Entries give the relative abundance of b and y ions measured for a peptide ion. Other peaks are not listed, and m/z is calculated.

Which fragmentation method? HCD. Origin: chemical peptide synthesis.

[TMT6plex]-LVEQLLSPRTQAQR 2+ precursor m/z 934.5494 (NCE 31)
-----
Mz: 175.119 y: 10000 id: y1
Mz: 303.178 y: 700 id: y2
Mz: 343.254 y: 5601 id: b1
Mz: 374.215 y: 700 id: y3
Mz: 442.323 y: 3899 id: b2
Mz: 502.273 y: 1500 id: y4
Mz: 571.365 y: 5801 id: b3
Mz: 603.321 y: 1899 id: y5
Mz: 633.393 y: 1300 id: b9²⁺
Mz: 649.370 y: 9702 id: y11²⁺
Mz: 699.424 y: 3501 id: b4
Mz: 713.892 y: 700 id: y12²⁺
Mz: 763.426 y: 1600 id: y13²⁺
Mz: 812.508 y: 4500 id: b5
Mz: 847.494 y: 4099 id: b13²⁺
Mz: 943.507 y: 2500 id: y8
Mz: 1012.624 y: 4500 id: b7
Mz: 1056.591 y: 1600 id: y9
Mz: 1169.675 y: 1300 id: y10
Mz: 1265.778 y: 1600 id: b9
Mz: 1297.734 y: 2800 id: y11
Mz: 1426.776 y: 1600 id: y12
Mz: 1494.884 y: 900 id: b11
Mz: 1693.980 y: 4800 id: b13
-----

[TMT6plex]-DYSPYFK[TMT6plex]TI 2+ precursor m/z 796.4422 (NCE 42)
-----
Mz: 233.150 y: 100 id: y2
Mz: 345.197 y: 10000 id: b1
Mz: 508.260 y: 4099 id: b2
Mz: 590.407 y: 2000 id: y3
Mz: 595.292 y: 5298 id: b3
Mz: 680.371 y: 500 id: b7²⁺
Mz: 692.345 y: 500 id: b4
Mz: 737.476 y: 1700 id: y4
Mz: 855.409 y: 1899 id: b5
Mz: 900.539 y: 300 id: y5
Mz: 997.592 y: 1700 id: y6
Mz: 1002.477 y: 800 id: b6
Mz: 1084.624 y: 400 id: y7
Mz: 1247.687 y: 200 id: y8
-----

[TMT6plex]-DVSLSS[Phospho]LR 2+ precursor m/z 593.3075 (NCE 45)
-----
Mz: 175.119 y: 10000 id: y1
Mz: 288.203 y: 2600 id: y2
Mz: 345.197 y: 7402 id: b1
Mz: 444.266 y: 3701 id: b2
Mz: 531.298 y: 9399 id: b3
Mz: 644.382 y: 3999 id: b4
Mz: 731.414 y: 400 id: b5
-----

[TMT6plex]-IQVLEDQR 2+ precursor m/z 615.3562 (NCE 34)
-----
Mz: 175.119 y: 1500 id: y1
Mz: 303.178 y: 10000 id: y2
Mz: 343.254 y: 2200 id: b1
Mz: 418.204 y: 800 id: y3
Mz: 471.313 y: 1801 id: b2
Mz: 547.247 y: 300 id: y4
Mz: 570.381 y: 2600 id: b3
Mz: 660.331 y: 600 id: y5
Mz: 683.465 y: 1899 id: b4
Mz: 759.400 y: 700 id: y6
Mz: 812.508 y: 2000 id: b5
Mz: 887.458 y: 2100 id: y7
Mz: 927.535 y: 7100 id: b6
-----

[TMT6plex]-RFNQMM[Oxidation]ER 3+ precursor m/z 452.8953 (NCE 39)
-----
Mz: 175.119 y: 10000 id: y1
Mz: 193.639 y: 1400 id: b1²⁺
Mz: 267.173 y: 200 id: b2²⁺
Mz: 304.162 y: 2700 id: y2
Mz: 324.195 y: 2300 id: b3²⁺
Mz: 386.271 y: 300 id: b1
Mz: 388.224 y: 5098 id: b4²⁺
Mz: 451.197 y: 1100 id: y3
Mz: 453.745 y: 5098 id: b5²⁺
Mz: 527.262 y: 900 id: b6²⁺
Mz: 533.340 y: 900 id: b2
Mz: 582.237 y: 700 id: y4
Mz: 591.784 y: 300 id: b7²⁺
Mz: 647.383 y: 900 id: b3
Mz: 775.441 y: 500 id: b4
-----

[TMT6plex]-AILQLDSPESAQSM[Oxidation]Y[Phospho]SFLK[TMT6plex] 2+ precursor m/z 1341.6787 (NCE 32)
-----
Mz: 301.207 y: 2800 id: b1
Mz: 376.276 y: 5801 id: y1
Mz: 414.291 y: 4600 id: b2
Mz: 489.360 y: 1899 id: y2
Mz: 527.375 y: 4099 id: b3
Mz: 636.428 y: 1200 id: y3
Mz: 655.434 y: 5098 id: b4
Mz: 723.460 y: 1400 id: y4
Mz: 768.518 y: 3401 id: b5
Mz: 856.894 y: 300 id: y12²⁺
Mz: 883.545 y: 10000 id: b6
Mz: 966.490 y: 800 id: y5
Mz: 970.577 y: 4500 id: b7
Mz: 1067.630 y: 200 id: b8
Mz: 1196.672 y: 1000 id: b9
Mz: 1200.557 y: 900 id: y7
Mz: 1283.704 y: 800 id: b10
Mz: 1354.742 y: 800 id: b11
Mz: 1482.800 y: 700 id: b12
Mz: 1486.685 y: 400 id: y10
Mz: 1569.832 y: 300 id: b13
Mz: 1712.780 y: 600 id: y12
Mz: 1799.812 y: 500 id: y13
Mz: 1914.839 y: 300 id: y14
-----

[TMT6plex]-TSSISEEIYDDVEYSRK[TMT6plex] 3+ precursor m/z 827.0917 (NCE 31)
-----
Mz: 331.218 y: 1840 id: b1
Mz: 376.276 y: 4253 id: y1
Mz: 391.740 y: 1840 id: y4²⁺
Mz: 418.250 y: 1265 id: b2
Mz: 456.261 y: 460 id: y5²⁺
Mz: 505.282 y: 920 id: b3
Mz: 505.795 y: 10000 id: y6²⁺
Mz: 563.309 y: 5864 id: y7²⁺
Mz: 618.366 y: 1954 id: b4
Mz: 620.822 y: 920 id: y8²⁺
Mz: 702.354 y: 690 id: y9²⁺
Mz: 705.398 y: 1035 id: b5
Mz: 758.896 y: 1379 id: y10²⁺
Mz: 782.472 y: 1609 id: y4
Mz: 823.417 y: 1840 id: y11²⁺
Mz: 834.441 y: 1609 id: b6
Mz: 911.515 y: 920 id: y5
Mz: 931.454 y: 2069 id: y13²⁺
Mz: 963.483 y: 4368 id: b7
Mz: 987.997 y: 804 id: y14²⁺
Mz: 1010.583 y: 1035 id: y6
Mz: 1031.513 y: 1265 id: y15²⁺
Mz: 1075.029 y: 1494 id: y16²⁺
Mz: 1076.567 y: 2299 id: b8
Mz: 1240.637 y: 1265 id: y8
Mz: 1354.658 y: 1840 id: b10
Mz: 1403.700 y: 804 id: y9
Mz: 1469.684 y: 2413 id: b11
-----

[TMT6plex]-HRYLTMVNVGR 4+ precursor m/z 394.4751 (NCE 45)
-----
Mz: 175.119 y: 10000 id: y1
Mz: 232.140 y: 6201 id: y2
Mz: 262.169 y: 6899 id: b2²⁺
Mz: 331.209 y: 3501 id: y3
Mz: 343.700 y: 3000 id: b3²⁺
Mz: 367.229 y: 1500 id: b1
Mz: 400.242 y: 2700 id: b4²⁺
Mz: 445.252 y: 3701 id: y4
Mz: 450.766 y: 2200 id: b5²⁺
-----

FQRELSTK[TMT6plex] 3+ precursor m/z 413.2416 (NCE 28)
-----
Mz: 216.621 y: 200 id: b3²⁺
Mz: 239.165 y: 1700 id: y2²⁺
Mz: 276.134 y: 900 id: b2
Mz: 281.143 y: 2100 id: b4²⁺
Mz: 282.681 y: 300 id: y3²⁺
Mz: 337.685 y: 1300 id: b5²⁺
Mz: 376.276 y: 10000 id: y1
Mz: 381.201 y: 900 id: b6²⁺
Mz: 432.235 y: 400 id: b3
Mz: 477.323 y: 10000 id: y2
Mz: 481.795 y: 7002 id: y6²⁺
Mz: 545.825 y: 7998 id: y7²⁺
Mz: 561.278 y: 3799 id: b4
Mz: 564.355 y: 7202 id: y3
Mz: 674.362 y: 2900 id: b5
Mz: 677.440 y: 200 id: y4
Mz: 761.394 y: 1200 id: b6
-----

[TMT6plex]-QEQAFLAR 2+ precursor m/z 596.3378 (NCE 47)
-----
Mz: 175.119 y: 10000 id: y1
Mz: 246.156 y: 1400 id: y2
Mz: 358.229 y: 3999 id: b1
Mz: 359.240 y: 1400 id: y3
Mz: 487.271 y: 4500 id: b2
Mz: 506.309 y: 900 id: y4
Mz: 577.346 y: 700 id: y5
Mz: 615.330 y: 7002 id: b3
Mz: 686.367 y: 6499 id: b4
Mz: 705.404 y: 1000 id: y6
Mz: 833.435 y: 1801 id: b5
Mz: 834.447 y: 1400 id: y7
Mz: 946.520 y: 300 id: b6
-----

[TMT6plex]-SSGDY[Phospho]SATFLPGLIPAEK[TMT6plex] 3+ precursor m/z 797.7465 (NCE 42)
-----
Mz: 317.202 y: 600 id: b1
Mz: 337.208 y: 700 id: y4²⁺
Mz: 376.276 y: 4399 id: y1
Mz: 461.256 y: 500 id: b3
Mz: 505.318 y: 1700 id: y2
Mz: 576.355 y: 1200 id: y3
Mz: 673.408 y: 10000 id: y4
Mz: 786.492 y: 900 id: y5
Mz: 819.312 y: 1400 id: b5
Mz: 906.344 y: 1200 id: b6
Mz: 977.381 y: 1300 id: b7
Mz: 1053.651 y: 1100 id: y8
Mz: 1078.429 y: 600 id: b8
Mz: 1225.498 y: 500 id: b9
Mz: 1338.582 y: 500 id: b10
-----

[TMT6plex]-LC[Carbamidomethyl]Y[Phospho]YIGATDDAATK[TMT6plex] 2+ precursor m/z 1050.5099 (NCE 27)
-----
Mz: 343.254 y: 5000 id: b1
Mz: 376.276 y: 6899 id: y1
Mz: 477.323 y: 3601 id: y2
Mz: 503.285 y: 1400 id: b2
Mz: 548.361 y: 1500 id: y3
Mz: 619.398 y: 10000 id: y4
Mz: 734.425 y: 5400 id: y5
Mz: 746.315 y: 1600 id: b3
Mz: 849.452 y: 1100 id: y6
Mz: 909.378 y: 2600 id: b4
Mz: 950.499 y: 2500 id: y7
Mz: 1021.536 y: 1400 id: y8
Mz: 1022.462 y: 5000 id: b5
Mz: 1078.558 y: 5400 id: y9
Mz: 1150.521 y: 1600 id: b7
Mz: 1191.642 y: 900 id: y10
Mz: 1354.705 y: 1000 id: y11
Mz: 1366.595 y: 1700 id: b9
Mz: 1481.622 y: 2900 id: b10
Mz: 1552.659 y: 1000 id: b11
Mz: 1623.696 y: 800 id: b12
Mz: 1757.766 y: 1000 id: y13
-----

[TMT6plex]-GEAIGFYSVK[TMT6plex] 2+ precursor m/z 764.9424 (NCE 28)
-----
Mz: 287.192 y: 1500 id: b1
Mz: 376.276 y: 10000 id: y1
Mz: 416.234 y: 6499 id: b2
Mz: 475.344 y: 2300 id: y2
Mz: 487.271 y: 7402 id: b3
Mz: 562.376 y: 4900 id: y3
Mz: 600.355 y: 9600 id: b4
Mz: 657.377 y: 2900 id: b5
Mz: 725.440 y: 3999 id: y4
Mz: 804.445 y: 3899 id: b6
Mz: 872.508 y: 1801 id: y5
Mz: 929.529 y: 8599 id: y6
Mz: 967.509 y: 2400 id: b7
Mz: 1042.613 y: 2000 id: y7
Mz: 1054.541 y: 2000 id: b8
Mz: 1113.651 y: 1899 id: y8
Mz: 1153.609 y: 2100 id: b9
-----

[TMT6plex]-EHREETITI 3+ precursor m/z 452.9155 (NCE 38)
-----
Mz: 132.102 y: 4700 id: y1
Mz: 233.150 y: 3201 id: y2
Mz: 248.639 y: 100 id: b2²⁺
Mz: 326.690 y: 500 id: b3²⁺
Mz: 359.213 y: 1200 id: b1
Mz: 391.211 y: 800 id: b4²⁺
Mz: 455.733 y: 6699 id: b5²⁺
Mz: 496.272 y: 400 id: b2
Mz: 506.256 y: 10000 id: b6²⁺
Mz: 562.799 y: 2800 id: b7²⁺
Mz: 613.322 y: 800 id: b8²⁺
Mz: 910.458 y: 200 id: b5
Mz: 1011.506 y: 600 id: b6
-----